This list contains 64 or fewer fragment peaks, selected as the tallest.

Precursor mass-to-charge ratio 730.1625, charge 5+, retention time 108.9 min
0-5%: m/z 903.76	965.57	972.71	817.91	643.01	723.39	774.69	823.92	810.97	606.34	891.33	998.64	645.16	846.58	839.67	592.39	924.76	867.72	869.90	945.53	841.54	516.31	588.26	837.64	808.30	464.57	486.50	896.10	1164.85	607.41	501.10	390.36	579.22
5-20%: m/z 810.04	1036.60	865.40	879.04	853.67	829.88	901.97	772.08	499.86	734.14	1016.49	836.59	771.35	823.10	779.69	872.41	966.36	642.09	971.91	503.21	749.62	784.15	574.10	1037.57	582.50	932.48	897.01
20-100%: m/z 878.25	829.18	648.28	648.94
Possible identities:
  TADEVAEQTAFGDLDAAPVTRPPVVTVM(+15.99)GHVDHGK - 90%
PTMs: oxidation on M28 | Chemical formula: C157H248N44O54S | Error: +0.8 ppm | Cleavages seen: 8 of 34 | Source protein: Translation initiation factor IF-2 (infB, Q6MMS6) | Protein positions: 450-484 | Observed mass: 3645.776 Da
Ions assigned:
- y18+++, 648.28
- y21+++, 734.14
- y23+++, 810.04
- y24+++, 829.18
- b5, 516.31
- b9, 945.53
- b10, 1016.49
- b17++, 853.67
- b18++, 901.97
- y25+++ or y8-H2O, 878.25

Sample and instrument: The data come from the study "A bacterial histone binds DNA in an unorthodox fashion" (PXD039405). Experimental condition: organism: Bdellovibrio bacteriovorus; material: cells; extract: sucrose gradient top fraction (soluble cytosolic proteins); method: LTQ Orbitrap Velos, CID, 120 min stepped gradient. Enzyme: trypsin. The peptide ions were fragmented by CID. Low-resolution MS/MS; allow 0.5 m/z on fragment masses.